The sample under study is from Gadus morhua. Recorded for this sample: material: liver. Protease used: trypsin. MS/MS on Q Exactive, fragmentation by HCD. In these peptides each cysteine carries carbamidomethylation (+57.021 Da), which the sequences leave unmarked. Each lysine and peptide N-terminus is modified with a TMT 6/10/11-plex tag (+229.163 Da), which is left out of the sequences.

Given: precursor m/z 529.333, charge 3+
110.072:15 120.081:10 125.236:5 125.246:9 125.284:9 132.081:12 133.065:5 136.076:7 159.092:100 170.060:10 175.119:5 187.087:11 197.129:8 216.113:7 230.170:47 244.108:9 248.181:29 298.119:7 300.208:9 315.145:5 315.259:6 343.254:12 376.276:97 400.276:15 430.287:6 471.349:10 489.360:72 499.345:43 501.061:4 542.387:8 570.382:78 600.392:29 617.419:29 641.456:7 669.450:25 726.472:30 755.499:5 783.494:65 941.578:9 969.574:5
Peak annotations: 376.28 (y1), 489.36 (y2), 617.42 (y3), 343.25 (b1), 400.28 (b2), 499.35 (b3), 570.38 (b4), 669.45 (b5), 726.47 (b6), 783.49 (b7), 969.57 (b8), 600.39 (y3-NH3), 315.26 (a1), 471.35 (a3), 542.39 (a4), 641.46 (a5), 755.50 (a7), 941.58 (a8), 216.11 (internal GW-CO), 244.11 (internal GW), 315.15 (internal WQ), 159.09 (imm. W), 230.17 (intact tag)
Possible identities:
1. IGVAVGGWQIK [99%]
Monoisotopic mass: 1584.9757 Da | Matched intensity: 81% | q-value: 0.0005 | Observed mass: 1584.977 Da | Residues the ladder does not order: none